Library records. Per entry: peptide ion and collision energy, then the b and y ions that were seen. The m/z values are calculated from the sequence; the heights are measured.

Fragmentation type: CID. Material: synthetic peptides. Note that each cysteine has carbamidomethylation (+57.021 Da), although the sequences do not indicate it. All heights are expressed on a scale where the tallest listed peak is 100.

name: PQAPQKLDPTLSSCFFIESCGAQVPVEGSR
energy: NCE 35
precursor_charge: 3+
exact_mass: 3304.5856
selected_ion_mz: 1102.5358
Mz: [319.172, 448.215, 522.267, 595.332, 644.336, 650.362, 743.405, 744.859, 763.446, 835.914, 871.463, 878.473, 909.448, 942.500, 965.990, 999.522, 1030.511, 1058.975, 1074.027, 1076.573, 1154.043, 1159.552, 1182.554, 1189.658, 1214.567, 1218.072, 1246.584, 1272.081, 1276.690, 1282.101, 1331.636, 1375.627, 1392.670, 1429.696, 1488.711, 1494.218, 1505.226, 1522.728, 1523.752, 1540.744, 1566.244, 1635.780, 1670.821, 1782.848, 1930.973]
intensity: [1, 4, 1, 1, 86, 2, 24, 7, 4, 3, 11, 18, 8, 6, 10, 14, 16, 3, 11, 2, 8, 9, 7, 5, 15, 11, 17, 1, 3, 29, 100, 15, 1, 5, 7, 13, 6, 2, 1, 3, 2, 3, 2, 1, 2]
assignment: ["y(3)", "y(4)", "b(5)", "b(11)++", "y(6)", "b(6)", "y(7)", "y(14)++", "b(7)", "b(15)++", "y(8)", "b(8)", "b(16)++", "y(9)", "b(17)++", "y(10)", "b(18)++", "y(19)++", "b(19)++", "b(10)", "b(20)++", "y(11)", "b(21)++", "b(11)", "y(22)++", "b(22)++", "y(12)", "y(23)++", "b(12)", "b(23)++", "b(24)++", "y(13)", "y(25)++", "b(26)++", "y(14)", "b(27)++", "y(27)++", "b(28)++", "b(14)", "y(28)++", "b(29)++", "y(15)", "b(15)", "y(16)", "b(17)"]

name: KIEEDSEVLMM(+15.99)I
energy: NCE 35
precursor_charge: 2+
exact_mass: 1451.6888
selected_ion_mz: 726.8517
Mz: [279.137, 371.229, 410.178, 465.724, 500.271, 522.266, 523.262, 587.787, 615.298, 622.330, 661.304, 702.330, 831.373, 930.441, 1043.526, 1174.566, 1321.601]
intensity: [31, 3, 33, 11, 22, 6, 39, 11, 8, 17, 100, 6, 14, 75, 67, 56, 3]
assignment: ["y(2)", "b(3)", "y(3)", "b(8)++", "b(4)", "b(9)++", "y(4)", "b(10)++", "b(5)", "y(5)", "b(11)++", "b(6)", "b(7)", "b(8)", "b(9)", "b(10)", "b(11)"]

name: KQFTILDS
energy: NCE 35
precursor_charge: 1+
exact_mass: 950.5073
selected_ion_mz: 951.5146
Mz: [404.229, 447.245, 505.277, 618.361, 695.361, 731.445, 823.420, 846.472]
intensity: [5, 2, 4, 42, 6, 50, 7, 100]
assignment: ["b(3)", "y(4)", "b(4)", "b(5)", "y(6)", "b(6)", "y(7)", "b(7)"]